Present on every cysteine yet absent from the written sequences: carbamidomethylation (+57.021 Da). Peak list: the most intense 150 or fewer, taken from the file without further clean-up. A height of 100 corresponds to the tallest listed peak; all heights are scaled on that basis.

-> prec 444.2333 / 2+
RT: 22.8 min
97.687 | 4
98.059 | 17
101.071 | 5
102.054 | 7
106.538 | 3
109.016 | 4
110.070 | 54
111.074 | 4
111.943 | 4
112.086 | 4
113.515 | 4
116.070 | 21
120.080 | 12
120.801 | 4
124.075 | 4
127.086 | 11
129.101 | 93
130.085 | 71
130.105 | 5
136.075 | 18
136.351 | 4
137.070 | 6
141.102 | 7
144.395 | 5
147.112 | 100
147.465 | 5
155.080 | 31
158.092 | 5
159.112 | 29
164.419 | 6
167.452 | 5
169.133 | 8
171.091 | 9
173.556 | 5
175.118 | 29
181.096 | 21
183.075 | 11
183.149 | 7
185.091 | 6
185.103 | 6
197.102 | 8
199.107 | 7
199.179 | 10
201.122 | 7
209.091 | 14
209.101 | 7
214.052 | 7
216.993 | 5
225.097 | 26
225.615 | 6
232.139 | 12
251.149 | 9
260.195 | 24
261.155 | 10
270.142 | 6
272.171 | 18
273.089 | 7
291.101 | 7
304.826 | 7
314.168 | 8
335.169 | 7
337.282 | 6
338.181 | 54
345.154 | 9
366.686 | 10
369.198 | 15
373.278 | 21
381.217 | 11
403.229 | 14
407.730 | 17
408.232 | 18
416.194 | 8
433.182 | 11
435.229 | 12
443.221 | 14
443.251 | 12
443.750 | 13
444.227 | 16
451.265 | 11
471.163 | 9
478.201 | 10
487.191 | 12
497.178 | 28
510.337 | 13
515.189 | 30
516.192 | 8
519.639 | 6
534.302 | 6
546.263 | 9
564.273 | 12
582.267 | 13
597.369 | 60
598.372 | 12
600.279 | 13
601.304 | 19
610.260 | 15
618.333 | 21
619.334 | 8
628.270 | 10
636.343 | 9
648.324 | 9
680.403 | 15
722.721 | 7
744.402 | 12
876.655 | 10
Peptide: (+42.01)-TM(+15.99)SHLIK
Probability correct: 0.90
Other candidates: -
Modifications: acetylation on the N-terminus and oxidation on M2 | Elemental formula: C38H66N10O12S | Monoisotopic mass: 886.4582 Da | Precursor error: -7.0 ppm | Share of listed intensity explained: 48% | Backbone bonds with an ion: 6 of 6 | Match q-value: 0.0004 | Protein: Glyceraldehyde-3-phosphate dehydrogenase, type I (Fjoh_0228, A5FNG0) | Species: Flavobacterium johnsoniae
Fragment annotation:
110.070 immonium H
111.074 immonium H isotope
116.070 a1
129.101 y1-H2O
130.085 y1-NH3
130.105 y1-H2O isotope
147.112 y1
260.195 y2
273.089 b2-H2O
291.101 b2
338.181 int SHL
373.278 y3
435.229 precursor-H2O^2
451.265 int SHLI
487.191 a4
497.178 b4-H2O
510.337 y4
515.189 b4
516.192 b4 isotope
564.273 b5-CH4SO
597.369 y5
598.372 y5 isotope
600.279 a5
610.260 b5-H2O
628.270 b5
680.403 y6-CH4SO
744.402 y6

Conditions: The origin of the sample is Flavobacterium johnsoniae UW101. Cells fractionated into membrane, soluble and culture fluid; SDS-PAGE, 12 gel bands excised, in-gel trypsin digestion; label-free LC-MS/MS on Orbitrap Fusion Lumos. Sample conditions: strain: UW101; material: soluble fraction; extract: SDS-PAGE gel bands, trypsin digest. The proteins underwent trypsin digestion. Note that the instrument was Orbitrap Fusion Lumos.